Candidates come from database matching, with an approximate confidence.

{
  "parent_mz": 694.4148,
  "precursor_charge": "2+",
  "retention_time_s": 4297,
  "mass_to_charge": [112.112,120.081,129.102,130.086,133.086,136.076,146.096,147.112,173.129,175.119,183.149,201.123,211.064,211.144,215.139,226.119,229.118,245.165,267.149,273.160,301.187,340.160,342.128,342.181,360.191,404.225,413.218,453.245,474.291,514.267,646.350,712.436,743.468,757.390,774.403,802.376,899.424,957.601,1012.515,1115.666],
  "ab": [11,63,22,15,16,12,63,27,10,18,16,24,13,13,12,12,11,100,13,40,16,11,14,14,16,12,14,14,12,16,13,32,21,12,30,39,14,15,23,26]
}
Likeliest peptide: [Delta:H(2)C(2)]-VFSATLGLVDIVK, probability 85%; another sequence or form, probability 15%
Modified residues: an acetaldehyde adduct on the N-terminus
Monoisotopic mass: 1386.8123 Da
Mass error: +2.0 ppm
Explained intensity: 51%
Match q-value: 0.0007
Protein match: Poly [ADP-ribose] polymerase 1 (PARP1, P09874)
Residues: 552-564
Taxon: Homo sapiens
Observed mass: 1386.815 Da
Interpreted peaks: y1 at 147.112; y4 at 474.291; y7 at 743.468; y9 at 957.601; y11 at 1115.666; b2 at 273.160; b3 at 360.191; y1-18 at 129.102; y1-17 at 130.086; b3-18 at 342.181; b4-18 at 413.218; b5-18 at 514.267; a2 at 245.165; int(DI-28) at 201.123; int(TL) at 215.139; int(DI) at 229.118; F immonium at 120.081

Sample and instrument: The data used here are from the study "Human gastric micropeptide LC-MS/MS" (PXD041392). The sample material stems from Homo sapiens. Conditions of this sample: extract: 3-10 kDa ultrafiltration fraction. Digestion of the proteins employed trypsin. Fragment spectra were generated by HCD and measured on Orbitrap Fusion Lumos.